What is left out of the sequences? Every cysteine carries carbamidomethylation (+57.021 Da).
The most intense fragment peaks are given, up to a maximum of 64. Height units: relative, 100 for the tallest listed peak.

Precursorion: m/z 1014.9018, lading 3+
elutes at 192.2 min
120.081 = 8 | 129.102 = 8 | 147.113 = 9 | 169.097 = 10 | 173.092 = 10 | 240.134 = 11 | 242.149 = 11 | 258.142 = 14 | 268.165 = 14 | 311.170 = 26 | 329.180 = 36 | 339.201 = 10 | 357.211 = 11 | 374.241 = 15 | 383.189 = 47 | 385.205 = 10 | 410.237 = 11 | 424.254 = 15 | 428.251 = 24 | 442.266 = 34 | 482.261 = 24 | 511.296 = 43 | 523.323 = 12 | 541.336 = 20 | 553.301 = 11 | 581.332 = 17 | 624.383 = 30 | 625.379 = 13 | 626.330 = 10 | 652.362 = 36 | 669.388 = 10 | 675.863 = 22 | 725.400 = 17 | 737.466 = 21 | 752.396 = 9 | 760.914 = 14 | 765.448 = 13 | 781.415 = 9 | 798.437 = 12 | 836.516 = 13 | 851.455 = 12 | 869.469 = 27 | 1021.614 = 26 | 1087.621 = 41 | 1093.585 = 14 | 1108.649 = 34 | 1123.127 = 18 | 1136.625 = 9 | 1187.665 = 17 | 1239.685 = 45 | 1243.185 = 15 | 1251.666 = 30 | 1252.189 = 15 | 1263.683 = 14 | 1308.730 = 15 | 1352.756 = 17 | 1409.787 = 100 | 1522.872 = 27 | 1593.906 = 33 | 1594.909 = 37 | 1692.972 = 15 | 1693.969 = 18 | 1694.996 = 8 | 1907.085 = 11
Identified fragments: 147.113 [y(1)], 374.241 [y(3)], 511.296 [y(4)], 624.383 [y(5)], 737.466 [y(6)], 1021.614 [y(9)], 1108.649 [y(10)], 1239.685 [y(11)], 1352.756 [y(12)], 1409.787 [y(13)], 1522.872 [y(14)], 1593.906 [y(15)], 1692.972 [y(16)], 1907.085 [y(18)], 1087.621 [y(21)^2], 1123.127 [y(22)^2], 1187.665 [y(23)^2], 357.211 [b(4)], 428.251 [b(5)], 541.336 [b(6)], 669.388 [b(7)], 798.437 [b(8)], 869.469 [b(9)], 1136.625 [b(12)], 1251.666 [b(13)], 1243.185 [y(24)-NH3^2], 339.201 [b(4)-H2O], 410.237 [b(5)-H2O], 523.323 [b(6)-H2O], 652.362 [b(7)-NH3], 781.415 [b(8)-NH3], 851.455 [b(9)-H2O], 129.102 [a(2)], 169.097 [int(AP)], 173.092 [int(TA)], 240.134 [int(APA)], 242.149 [int(LQ)], 258.142 [int(GVT)], 268.165 [int(PAV)], 329.180 [int(GVTA)], 383.189 [int(PAVD)], 385.205 [int(AVDV)], 482.261 [int(PAVDV)], 581.332 [int(PAVDVV)], 1594.909 [y(15) isotope], 1693.969 [y(16) isotope]
Rank 1: VGVTALQQ[Deamidated]APAVDVVAIGLMSGQVIIHNIK - good, 95%
Mods: deamidation on Q8
Molecular formula: C136H232N36O40S
Intensity explained: 79%
From protein: WD repeat-containing protein 36 (WDR36, Q8NI36)
Position in protein: 192-221
Observed mass: 3041.684 Da
Order taken from the database: V1-T4, P10-V12, G22-V24, N28-I29

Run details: Derived from Homo sapiens. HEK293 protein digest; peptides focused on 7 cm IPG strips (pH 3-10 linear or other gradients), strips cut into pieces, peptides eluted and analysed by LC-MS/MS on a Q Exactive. Experimental condition: run type: fraction series; strain: HEK293; material: cells; dose: 1 mg peptide; fraction: 04. The digestion used trypsin. Fragmentation: HCD.